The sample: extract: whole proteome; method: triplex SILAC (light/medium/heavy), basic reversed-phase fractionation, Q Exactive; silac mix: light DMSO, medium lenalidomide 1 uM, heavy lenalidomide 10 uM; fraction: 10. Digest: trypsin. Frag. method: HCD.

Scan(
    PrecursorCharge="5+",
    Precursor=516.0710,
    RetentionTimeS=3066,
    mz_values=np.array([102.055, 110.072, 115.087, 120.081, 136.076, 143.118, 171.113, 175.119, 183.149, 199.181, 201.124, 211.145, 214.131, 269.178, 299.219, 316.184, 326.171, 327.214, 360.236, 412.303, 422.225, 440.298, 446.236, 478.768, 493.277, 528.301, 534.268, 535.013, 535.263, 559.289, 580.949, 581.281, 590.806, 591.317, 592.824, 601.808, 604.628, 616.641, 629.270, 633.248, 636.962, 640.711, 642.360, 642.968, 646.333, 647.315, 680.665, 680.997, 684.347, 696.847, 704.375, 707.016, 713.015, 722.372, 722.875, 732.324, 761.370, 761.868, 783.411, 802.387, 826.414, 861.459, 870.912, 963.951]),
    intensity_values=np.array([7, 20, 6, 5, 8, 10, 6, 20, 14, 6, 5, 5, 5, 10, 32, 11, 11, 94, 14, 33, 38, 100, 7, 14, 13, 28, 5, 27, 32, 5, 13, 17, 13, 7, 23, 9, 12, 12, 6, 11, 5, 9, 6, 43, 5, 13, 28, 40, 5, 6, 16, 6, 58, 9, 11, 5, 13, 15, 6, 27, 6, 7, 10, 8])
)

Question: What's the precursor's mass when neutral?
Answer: With 1.00728 as the proton mass, (m/z − 1.00728) × 5 = 2575.319 Da.

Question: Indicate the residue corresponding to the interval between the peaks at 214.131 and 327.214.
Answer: Difference 113.083, in line with leucine or isoleucine (L/I) (residue mass 113.084).

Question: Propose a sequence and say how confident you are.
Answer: RGIIPLDAHC[+57.0215]C[+57.0215]VEVLPDRDGKR
P(correct): 99%

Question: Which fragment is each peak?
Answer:
m/z 175.12: y1
m/z 360.24: y3
m/z 316.18: y5^2
m/z 422.23: y7^2
m/z 478.77: y8^2
m/z 528.30: y9^2
m/z 592.82: y10^2
m/z 642.36: y11^2
m/z 722.37: y12^2
m/z 802.39: y13^2
m/z 535.26: y13^3
m/z 870.91: y14^2
m/z 580.95: y14^3
m/z 604.63: y15^3
m/z 963.95: y16^2
m/z 642.97: y16^3
m/z 680.67: y17^3
m/z 713.02: y18^3
m/z 214.13: b2
m/z 327.21: b3
m/z 440.30: b4
m/z 269.18: b5^2
m/z 647.32: b11^2
m/z 696.85: b12^2
m/z 761.37: b13^2
m/z 826.41: y7-17
m/z 299.22: a3
m/z 412.30: a4
m/z 143.12: internal GI-28
m/z 171.11: internal GI
m/z 183.15: internal IP-28
m/z 211.15: internal IP
m/z 326.17: internal PLD
m/z 534.27: internal PLDAH
m/z 102.06: Imm-E
m/z 110.07: Imm-H
m/z 581.28: y14^3 13C
m/z 681.00: y17^3 13C
m/z 722.88: y12^2 13C
m/z 761.87: b13^2 13C